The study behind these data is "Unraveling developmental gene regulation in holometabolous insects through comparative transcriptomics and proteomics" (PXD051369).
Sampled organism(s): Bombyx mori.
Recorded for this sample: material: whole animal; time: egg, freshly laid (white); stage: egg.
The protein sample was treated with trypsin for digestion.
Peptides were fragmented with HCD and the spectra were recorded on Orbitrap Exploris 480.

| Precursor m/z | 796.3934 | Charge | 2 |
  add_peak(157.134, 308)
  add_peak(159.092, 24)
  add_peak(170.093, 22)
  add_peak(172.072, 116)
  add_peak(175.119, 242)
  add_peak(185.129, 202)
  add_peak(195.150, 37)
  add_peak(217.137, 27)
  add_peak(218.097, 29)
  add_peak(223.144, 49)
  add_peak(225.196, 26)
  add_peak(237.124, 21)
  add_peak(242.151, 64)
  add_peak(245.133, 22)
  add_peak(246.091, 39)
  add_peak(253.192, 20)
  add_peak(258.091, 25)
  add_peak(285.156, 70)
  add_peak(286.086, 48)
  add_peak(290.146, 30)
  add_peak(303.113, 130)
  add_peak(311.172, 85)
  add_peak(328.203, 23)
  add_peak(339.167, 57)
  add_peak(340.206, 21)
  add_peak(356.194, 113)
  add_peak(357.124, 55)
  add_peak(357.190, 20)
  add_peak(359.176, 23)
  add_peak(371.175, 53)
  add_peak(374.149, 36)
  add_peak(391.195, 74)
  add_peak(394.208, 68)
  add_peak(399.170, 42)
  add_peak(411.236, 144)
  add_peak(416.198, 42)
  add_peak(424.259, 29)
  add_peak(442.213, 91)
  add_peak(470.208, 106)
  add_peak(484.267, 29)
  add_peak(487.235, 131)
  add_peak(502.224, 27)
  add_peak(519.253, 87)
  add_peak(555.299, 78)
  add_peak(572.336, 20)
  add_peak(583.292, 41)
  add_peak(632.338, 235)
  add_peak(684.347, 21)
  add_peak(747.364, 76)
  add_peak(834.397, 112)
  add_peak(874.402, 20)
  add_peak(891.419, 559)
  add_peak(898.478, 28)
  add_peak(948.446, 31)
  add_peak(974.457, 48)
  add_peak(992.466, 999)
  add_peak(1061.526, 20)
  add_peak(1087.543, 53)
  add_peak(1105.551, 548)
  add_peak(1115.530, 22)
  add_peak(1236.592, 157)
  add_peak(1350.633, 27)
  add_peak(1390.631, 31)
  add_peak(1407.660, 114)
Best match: ALGNMLTGSDIQTDR, very strong, 99%
PTMs: none | Calculated mass: 1590.7672 Da | Mass error: +3.2 ppm | Explained intensity: 81% | Bonds covered: 13 of 14 | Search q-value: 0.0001 | Organism: Bombyx mori | Measured neutral mass: 1590.772 Da | Order taken from the database: A1-L2
Matched peaks: 175.119 y1; 290.146 y2; 391.195 y3; 519.253 y4; 632.338 y5; 747.364 y6; 834.397 y7; 891.419 y8; 992.466 y9; 1105.551 y10; 1236.592 y11; 1350.633 y12; 1407.660 y13; 185.129 b2; 242.151 b3; 356.194 b4; 487.235 b5; 502.224 y4-NH3; 974.457 y9-H2O; 1087.543 y10-H2O; 1390.631 y13-NH3; 339.167 b4-NH3; 470.208 b5-NH3; 583.292 b6-NH3; 684.347 b7-NH3; 157.134 a2; 172.072 internal GN; 217.137 internal ML-CO; 218.097 internal NM-CO; 245.133 internal ML; 246.091 internal NM; 285.156 internal LGN; 303.113 internal GNM; 359.176 internal NML; 416.198 internal LGNM